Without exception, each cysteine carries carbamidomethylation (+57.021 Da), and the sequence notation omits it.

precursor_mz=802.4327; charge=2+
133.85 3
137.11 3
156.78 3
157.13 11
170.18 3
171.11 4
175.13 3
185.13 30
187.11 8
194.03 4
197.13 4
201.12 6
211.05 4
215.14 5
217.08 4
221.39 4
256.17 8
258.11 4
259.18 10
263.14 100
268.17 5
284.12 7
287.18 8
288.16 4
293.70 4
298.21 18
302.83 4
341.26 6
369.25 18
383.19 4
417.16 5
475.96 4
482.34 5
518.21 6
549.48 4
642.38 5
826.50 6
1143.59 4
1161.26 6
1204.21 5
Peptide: IAIAISKELGEDTPF 0.90
PTMs: none
Precursor error: +0.2 ppm
Matched intensity: 62%
Bonds covered: 6 of 14
Protein: RuvB-like 2 (ruvb-2, Q9GZH2)
Taxon: Caenorhabditis elegans
Observed mass: 1602.851 Da
Fragment assignments: 263.14 y2; 185.13 b2; 369.25 b4; 298.21 b3; 157.13 a2; 256.17 internal AIA; 201.12 internal IS; 826.50 b8; 341.26 a4; 482.34 b5; 171.11 internal LG; 217.08 internal DT

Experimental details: Material from Caenorhabditis elegans was analysed. Enzymatic digestion was performed using chymotrypsin.